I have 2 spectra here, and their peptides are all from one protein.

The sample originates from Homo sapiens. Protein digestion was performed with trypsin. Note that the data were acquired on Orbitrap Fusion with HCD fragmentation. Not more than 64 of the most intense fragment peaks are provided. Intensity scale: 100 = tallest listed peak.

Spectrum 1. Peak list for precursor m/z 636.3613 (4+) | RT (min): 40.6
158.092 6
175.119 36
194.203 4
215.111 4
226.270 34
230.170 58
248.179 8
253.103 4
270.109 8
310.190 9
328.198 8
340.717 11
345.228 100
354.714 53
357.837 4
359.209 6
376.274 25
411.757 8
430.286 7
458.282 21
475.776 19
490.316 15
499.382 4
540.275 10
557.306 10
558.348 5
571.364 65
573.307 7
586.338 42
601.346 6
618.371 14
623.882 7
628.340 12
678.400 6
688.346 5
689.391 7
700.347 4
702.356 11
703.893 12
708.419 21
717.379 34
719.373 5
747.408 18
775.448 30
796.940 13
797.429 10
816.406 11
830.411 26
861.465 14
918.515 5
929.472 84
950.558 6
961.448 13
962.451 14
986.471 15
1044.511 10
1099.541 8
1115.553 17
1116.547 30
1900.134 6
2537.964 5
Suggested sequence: (+229.16)-ILDHLEVSC(+57.02)NK(+229.16)PSTNK(+229.16)
Chance of being right: 98%
Ion assignments: 230.17 -> intact tag | 354.71 -> b4++ | 376.27 -> y1 | 475.78 -> b6++ | 490.32 -> y2 | 558.35 -> y6-NH3++ | 571.36 -> b3 | 623.88 -> y7++ | 678.40 -> y4 | 703.89 -> y8++ | 708.42 -> b4 | 719.37 -> internal SC(+57.02)NK(+229.16) | 747.41 -> y9++ | 775.45 -> y5 | 796.94 -> y10++ | 861.47 -> y11++ | 950.56 -> b6

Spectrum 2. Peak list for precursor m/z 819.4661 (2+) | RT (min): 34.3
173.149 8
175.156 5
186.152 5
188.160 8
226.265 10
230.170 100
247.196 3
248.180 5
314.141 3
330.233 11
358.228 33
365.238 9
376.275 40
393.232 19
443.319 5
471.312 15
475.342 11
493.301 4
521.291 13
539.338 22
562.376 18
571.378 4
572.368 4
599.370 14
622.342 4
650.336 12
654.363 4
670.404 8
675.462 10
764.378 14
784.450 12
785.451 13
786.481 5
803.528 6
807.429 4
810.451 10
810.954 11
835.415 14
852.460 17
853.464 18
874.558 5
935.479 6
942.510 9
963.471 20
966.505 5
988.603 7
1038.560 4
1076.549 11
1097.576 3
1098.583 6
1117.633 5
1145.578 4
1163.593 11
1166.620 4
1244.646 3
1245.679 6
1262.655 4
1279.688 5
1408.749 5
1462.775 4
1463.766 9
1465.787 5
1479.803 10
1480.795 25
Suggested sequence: (+229.16)-YQENAQLSVK(+229.16)
Chance of being right: 99%
Ion assignments: 230.17 -> intact tag | 365.24 -> a1 | 376.28 -> y1 | 393.23 -> b1 | 475.34 -> y2 | 493.30 -> a2 | 521.29 -> b2 | 562.38 -> y3 | 622.34 -> a3 | 650.34 -> b3 | 675.46 -> y4 | 764.38 -> b4 | 786.48 -> y5-NH3 | 803.53 -> y5 | 810.45 -> prec-H2O++ | 810.95 -> prec-NH3++ | 835.42 -> b5 | 874.56 -> y6 | 935.48 -> a6 | 963.47 -> b6 | 988.60 -> y7 | 1076.55 -> b7 | 1117.63 -> y8 | 1145.58 -> b8-H2O | 1163.59 -> b8 | 1244.65 -> b9-H2O | 1245.68 -> y9 | 1262.66 -> b9

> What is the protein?
HAUS augmin-like complex subunit 6 (HAUS6, Q7Z4H7).

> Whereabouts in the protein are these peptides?
YQENAQLSVK (190-199), ILDHLEVSCNKPSTNK (735-750).

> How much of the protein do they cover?
Sequence coverage: 26/955 residues, 3%.